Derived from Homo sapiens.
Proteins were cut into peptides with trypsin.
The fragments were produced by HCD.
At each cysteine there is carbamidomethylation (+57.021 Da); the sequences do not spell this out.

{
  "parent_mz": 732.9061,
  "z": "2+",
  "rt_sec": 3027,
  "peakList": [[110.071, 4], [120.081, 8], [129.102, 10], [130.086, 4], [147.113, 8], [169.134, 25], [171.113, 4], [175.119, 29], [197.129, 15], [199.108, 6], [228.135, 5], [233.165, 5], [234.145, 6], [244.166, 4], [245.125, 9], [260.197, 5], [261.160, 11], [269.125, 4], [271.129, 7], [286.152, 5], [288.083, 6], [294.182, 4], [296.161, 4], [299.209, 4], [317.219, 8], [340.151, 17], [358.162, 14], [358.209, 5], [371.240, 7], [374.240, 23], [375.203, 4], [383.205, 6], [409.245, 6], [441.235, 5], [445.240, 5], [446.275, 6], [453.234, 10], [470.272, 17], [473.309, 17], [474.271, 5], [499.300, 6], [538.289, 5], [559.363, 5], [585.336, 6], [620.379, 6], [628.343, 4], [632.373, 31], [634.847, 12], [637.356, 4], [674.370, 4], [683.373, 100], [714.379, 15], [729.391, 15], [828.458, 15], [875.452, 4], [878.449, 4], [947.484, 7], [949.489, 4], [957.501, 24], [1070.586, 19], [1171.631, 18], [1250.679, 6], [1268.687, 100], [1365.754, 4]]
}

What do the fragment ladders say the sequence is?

The neutral mass calculated from the precursor m/z 732.9061 and charge 2+ is 1463.798 Da.

y fragments, read from the C-terminus, starting with one water and one proton (19.018):
y1 175.119: +156.101 = R
y3 371.240: +196.121 = tentatively P + V, order unknown
y4 499.300: +128.060 = Q
y5 628.343: +129.043 = tentatively E
y6 729.391: +101.048 = T
y7 828.458: +99.067 = V
y8 957.501: +129.043 = E
y9 1070.586: +113.085 = L/I
y10 1171.631: +101.045 = T
y11 1268.687: +97.056 = P
Spacing between the final y ion and MH+: 196.12 = tentatively P + V, order unknown

b series, read from the N-terminus, beginning at a proton (1.007):
b2 197.129: +196.122 = tentatively P + V, order unknown
b3 294.182: +97.053 = P
b? 637.356: +343.174 = an unread stretch

So far the sequence reads [196.122 Da]PTLEVT[129.043 Da]Q[196.121 Da]R, with masses in place of the unread parts. Leu and Ile weigh the same, so both are written L.

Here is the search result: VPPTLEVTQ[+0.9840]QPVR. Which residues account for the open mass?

Gap 196.122 -> VP (196.121)
Gap 129.043 -> Q[+0.9840] (129.043)
Gap 196.121 -> PV (196.121)
The peptide's calculated mass is 1463.798 Da.

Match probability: 98%
Peak labels: 169.134 a2 | 171.113 internal PT-CO | 175.119 y1 | 197.129 b2 | 199.108 internal PT | 294.182 b3 | 296.161 internal PPT | 371.240 y3 | 409.245 internal PPTL | 441.235 internal PTLE | 499.300 y4 | 538.289 internal PPTLE | 628.343 y5 | 634.847 y11++ | 637.356 b6 | 674.370 y12-H2O++ | 683.373 y12++ | 729.391 y6 | 828.458 y7 | 949.489 b9-NH3 | 957.501 y8 | 1070.586 y9 | 1171.631 y10 | 1250.679 y11-H2O | 1268.687 y11